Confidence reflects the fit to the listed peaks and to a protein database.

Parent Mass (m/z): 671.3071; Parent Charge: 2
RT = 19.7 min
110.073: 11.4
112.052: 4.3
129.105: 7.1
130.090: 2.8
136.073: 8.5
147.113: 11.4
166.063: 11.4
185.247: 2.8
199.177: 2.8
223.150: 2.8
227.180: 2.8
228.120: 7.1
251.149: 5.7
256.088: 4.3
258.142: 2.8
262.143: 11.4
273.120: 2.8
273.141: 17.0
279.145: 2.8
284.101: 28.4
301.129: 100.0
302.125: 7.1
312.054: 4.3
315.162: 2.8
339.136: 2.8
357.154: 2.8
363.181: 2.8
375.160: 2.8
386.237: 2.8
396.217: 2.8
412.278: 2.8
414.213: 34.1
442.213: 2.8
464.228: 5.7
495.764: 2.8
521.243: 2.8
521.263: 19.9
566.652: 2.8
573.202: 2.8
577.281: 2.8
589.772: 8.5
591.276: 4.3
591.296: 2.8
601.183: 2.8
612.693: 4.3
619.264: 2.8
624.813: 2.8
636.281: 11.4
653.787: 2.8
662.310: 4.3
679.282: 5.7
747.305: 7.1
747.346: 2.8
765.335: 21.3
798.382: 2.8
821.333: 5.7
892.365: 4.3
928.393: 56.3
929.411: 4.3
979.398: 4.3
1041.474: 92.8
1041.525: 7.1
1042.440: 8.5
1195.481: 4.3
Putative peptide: YHLYEDGTTDK, probability 0.99
Molecular formula: C59H84N14O22
Mass error: +8.3 ppm
Explained intensity: 68%
Bonds covered: 10 of 10
Ion assignments: 147.113 y(1)+; 262.143 y(2)+; 363.181 y(3)+; 464.228 y(4)+; 521.263 y(5)+; 636.281 y(6)+; 765.335 y(7)+; 928.393 y(8)+; 1041.474 y(9)+; 521.243 y(9)++; 589.772 y(10)++; 301.129 b(2)+; 414.213 b(3)+; 577.281 b(4)+; 821.333 b(6)+; 979.398 b(8)+; 1195.481 b(10)+; 619.264 y(6)-NH3+; 747.305 y(7)-H2O+; 251.149 int HL; 110.073 Imm-H; 136.073 Imm-Y

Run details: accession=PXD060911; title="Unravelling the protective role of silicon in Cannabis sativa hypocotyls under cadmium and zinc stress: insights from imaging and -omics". The analysed material came from Cannabis sativa. Recorded for this sample: material: hypocotyl; treatment: cadmium + silicon. The sample was digested using trypsin. Acquisition details: instrument TripleTOF 6600, fragmentation CID.